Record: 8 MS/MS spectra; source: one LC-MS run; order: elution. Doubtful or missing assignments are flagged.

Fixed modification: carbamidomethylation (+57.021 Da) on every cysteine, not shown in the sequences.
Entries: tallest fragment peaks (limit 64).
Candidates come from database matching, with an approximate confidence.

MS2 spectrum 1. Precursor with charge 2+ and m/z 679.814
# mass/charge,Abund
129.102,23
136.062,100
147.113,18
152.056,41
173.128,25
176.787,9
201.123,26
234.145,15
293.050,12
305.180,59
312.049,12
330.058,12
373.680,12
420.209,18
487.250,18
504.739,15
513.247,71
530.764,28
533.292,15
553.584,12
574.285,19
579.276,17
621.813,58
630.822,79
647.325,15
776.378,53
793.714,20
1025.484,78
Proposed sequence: LSSS[Phospho]KENLDASK
Confidence: 75%
Competing matches: LSS[Phospho]SKENLDASK [20%]
From protein: Ubiquitin carboxyl-terminal hydrolase 32 (USP32, Q8NFA0)
Fragment matches for the leading candidate: 129.102 -> y1-H2O, 147.113 -> y1, 173.128 -> a2, 201.123 -> b2, 234.145 -> y2, 305.180 -> y3, 420.209 -> y4, 487.250 -> y9-H3PO4^2+, 530.764 -> y10-H3PO4^2+, 533.292 -> y5, 574.285 -> y11-H3PO4^2+, 630.822 -> prec-H3PO4^2+, 776.378 -> y7

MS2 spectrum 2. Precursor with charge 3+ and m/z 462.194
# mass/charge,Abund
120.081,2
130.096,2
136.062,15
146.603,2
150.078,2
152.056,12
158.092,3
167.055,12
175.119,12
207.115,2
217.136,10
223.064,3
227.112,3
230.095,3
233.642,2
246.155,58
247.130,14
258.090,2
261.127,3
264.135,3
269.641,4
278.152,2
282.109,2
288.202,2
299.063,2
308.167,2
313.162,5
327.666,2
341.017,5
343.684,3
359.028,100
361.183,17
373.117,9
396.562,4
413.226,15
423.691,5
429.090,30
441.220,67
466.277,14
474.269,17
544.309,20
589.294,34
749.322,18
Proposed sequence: SRS[Phospho]QPCDLDAR
Confidence: 75%
Competing matches: S[Phospho]RSQPCDLDAR [25%]
From protein: Protein FAM53C (FAM53C, Q9NYF3)
Fragment matches for the leading candidate: 158.092 -> y1-NH3, 175.119 -> y1, 227.112 -> b2-NH3, 230.095 -> internal-PC-CO, 246.155 -> y2, 258.090 -> internal-PC, 269.641 -> b5-H3PO4^2+, 313.162 -> b3-H3PO4, 361.183 -> y3, 373.117 -> internal-PCD, 423.691 -> y7^2+, 441.220 -> b4-H3PO4, 474.269 -> y4, 589.294 -> y5, 749.322 -> y6

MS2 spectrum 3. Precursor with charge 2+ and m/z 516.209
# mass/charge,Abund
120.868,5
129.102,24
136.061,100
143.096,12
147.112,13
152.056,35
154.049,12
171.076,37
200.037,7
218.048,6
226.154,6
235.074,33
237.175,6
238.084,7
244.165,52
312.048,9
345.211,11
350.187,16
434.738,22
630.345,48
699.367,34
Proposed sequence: SM[Oxidation]S[Phospho]PTSTPK
Confidence: 99%
Competing matches: none
Modified residues: oxidation on M2 and phosphorylation on S3
Formula: C38H67N10O19PS
Share of listed intensity explained: 55%
From protein: Pre-mRNA cleavage complex 2 protein Pcf11 (PCF11, O94913)
Fragment matches: 129.102 -> y1-H2O, 147.112 -> y1, 171.076 -> b2-CH4SO, 226.154 -> y2-H2O, 235.074 -> b2, 244.165 -> y2, 345.211 -> y3, 350.187 -> y7-H3PO4^2+, 630.345 -> y6, 699.367 -> y7-H3PO4

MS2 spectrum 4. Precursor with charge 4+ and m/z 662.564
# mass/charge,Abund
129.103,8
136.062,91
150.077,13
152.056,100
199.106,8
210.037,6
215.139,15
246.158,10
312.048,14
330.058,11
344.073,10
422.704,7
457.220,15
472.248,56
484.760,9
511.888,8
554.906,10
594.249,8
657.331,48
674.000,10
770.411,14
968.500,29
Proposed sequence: QKSSPVNNHHS[Phospho]PGQTPTLGQPEAR
Confidence: 20%
Competing matches: QKSS[Phospho]PVNNHHSPGQTPTLGQPEAR [20%]; QKSSPVNNHHSPGQT[Phospho]PTLGQPEAR [10%]
Fragment matches for the leading candidate: 246.158 -> y2, 472.248 -> y4, 484.760 -> y9^2+, 657.331 -> y6, 770.411 -> y7, 968.500 -> y9

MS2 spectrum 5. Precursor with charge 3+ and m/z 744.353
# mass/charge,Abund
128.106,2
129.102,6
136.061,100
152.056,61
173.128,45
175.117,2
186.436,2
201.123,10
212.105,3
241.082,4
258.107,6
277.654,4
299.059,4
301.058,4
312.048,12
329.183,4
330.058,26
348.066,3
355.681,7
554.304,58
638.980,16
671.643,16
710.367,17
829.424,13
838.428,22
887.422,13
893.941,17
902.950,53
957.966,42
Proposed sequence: SLQEEQSRPPTAVSS[Phospho]PGGPAR
Confidence: 70%
Competing matches: SLQEEQSRPPTAVS[Phospho]SPGGPAR [20%]
From protein: Kanadaptin (SLC4A1AP, Q9BWU0)
Fragment matches for the leading candidate: 173.128 -> a2, 175.117 -> y1, 201.123 -> b2, 212.105 -> internal-PGG, 258.107 -> internal-QE, 277.654 -> y6^2+, 329.183 -> b3, 355.681 -> y8-H3PO4^2+, 554.304 -> y6, 710.367 -> y8-H3PO4, 838.428 -> y17-H3PO4^2+, 887.422 -> y17^2+, 902.950 -> y18-H3PO4^2+

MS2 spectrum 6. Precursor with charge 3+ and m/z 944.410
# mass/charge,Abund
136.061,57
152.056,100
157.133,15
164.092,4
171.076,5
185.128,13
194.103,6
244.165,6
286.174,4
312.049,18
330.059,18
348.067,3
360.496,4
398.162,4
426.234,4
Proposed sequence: LATSSASSQSHTFISSVESECHSS[Phospho]PK
Confidence: 15%
Competing matches: LATSSASSQSHTFISSVESECHS[Phospho]SPK [5%]; LATSSASSQSHTFISSVES[Phospho]ECHSSPK [5%]
Fragment matches for the leading candidate: 157.133 -> a2, 185.128 -> b2, 244.165 -> y2, 286.174 -> b3

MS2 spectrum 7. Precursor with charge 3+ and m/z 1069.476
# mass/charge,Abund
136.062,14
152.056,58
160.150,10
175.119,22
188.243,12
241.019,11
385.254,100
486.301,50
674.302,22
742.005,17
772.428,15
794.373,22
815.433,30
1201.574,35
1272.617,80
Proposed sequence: YACS[Phospho]PLPSYLEGSGCVIAEEQNSQTPLR
Confidence: 75%
Competing matches: none
Fragment matches: 175.119 -> y1, 385.254 -> y3, 486.301 -> y4, 815.433 -> y7, 1201.574 -> y10, 1272.617 -> y11

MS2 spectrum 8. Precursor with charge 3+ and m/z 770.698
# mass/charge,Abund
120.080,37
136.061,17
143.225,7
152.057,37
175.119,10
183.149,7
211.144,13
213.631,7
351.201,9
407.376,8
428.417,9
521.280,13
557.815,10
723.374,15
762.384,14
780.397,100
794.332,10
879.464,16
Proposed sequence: SFTQSS[Phospho]PTFPLASVGTTFAQR
Confidence: 30%
Competing matches: SFTQSSPTFPLAS[Phospho]VGTTFAQR [20%]; S[Phospho]FTQSSPTFPLASVGTTFAQR [15%]; SFTQS[Phospho]SPTFPLASVGTTFAQR [10%]
Fragment matches for the leading candidate: 120.080 -> imm(F), 175.119 -> y1, 183.149 -> internal-PL-CO, 211.144 -> internal-PL, 521.280 -> y4, 723.374 -> y6, 762.384 -> y7-H2O, 780.397 -> y7, 879.464 -> y8

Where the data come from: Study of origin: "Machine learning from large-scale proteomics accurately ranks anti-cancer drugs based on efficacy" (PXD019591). Sample from Homo sapiens. Sample details: material: cancer cell line. Digest: trypsin. The peptides were measured on Q Exactive Plus.